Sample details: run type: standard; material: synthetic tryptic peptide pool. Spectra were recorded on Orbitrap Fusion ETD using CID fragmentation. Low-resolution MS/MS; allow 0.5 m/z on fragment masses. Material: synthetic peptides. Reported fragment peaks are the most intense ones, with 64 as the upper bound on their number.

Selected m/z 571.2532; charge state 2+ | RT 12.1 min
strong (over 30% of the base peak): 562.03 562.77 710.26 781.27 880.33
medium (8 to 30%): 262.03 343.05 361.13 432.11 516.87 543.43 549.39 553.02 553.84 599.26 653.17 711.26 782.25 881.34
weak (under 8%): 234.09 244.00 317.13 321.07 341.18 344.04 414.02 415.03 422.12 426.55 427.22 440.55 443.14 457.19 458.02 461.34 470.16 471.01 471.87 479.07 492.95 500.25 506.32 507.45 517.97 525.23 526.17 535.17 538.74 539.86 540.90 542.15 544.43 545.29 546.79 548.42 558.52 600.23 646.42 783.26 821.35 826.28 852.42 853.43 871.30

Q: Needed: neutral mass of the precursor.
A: 1140.492 Da, calculated as (m/z − 1.00728) × 2.

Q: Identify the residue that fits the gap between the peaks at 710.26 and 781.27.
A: The gap comes to 71.01. The residue that fits is alanine (A), residue mass 71.04.

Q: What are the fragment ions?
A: 321.07 [y3 +SSK]; 422.12 [y4 +T]; 653.17 [y6 +C[+57.0215]A]; 710.26 [y7 +G]; 781.27 [y8 +A]; 880.33 [y9 +V]; 262.03 [b2 +C[+57.0215]T]; 361.13 [b3 +V]; 432.11 [b4 +A]; 821.35 [b8]; 244.00 [b2-H2O]; 343.05 [b3-H2O]; 414.02 [b4-H2O]; 562.03 [prec-H2O++]; 711.26 [y7 M+1]; 782.25 [y8 M+1]; 881.34 [y9 M+1]

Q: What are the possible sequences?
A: C[+57.0215]TVAGC[+57.0215]ATSSK
Estimated probability: 99%

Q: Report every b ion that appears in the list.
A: b2, b3, b4 and b8.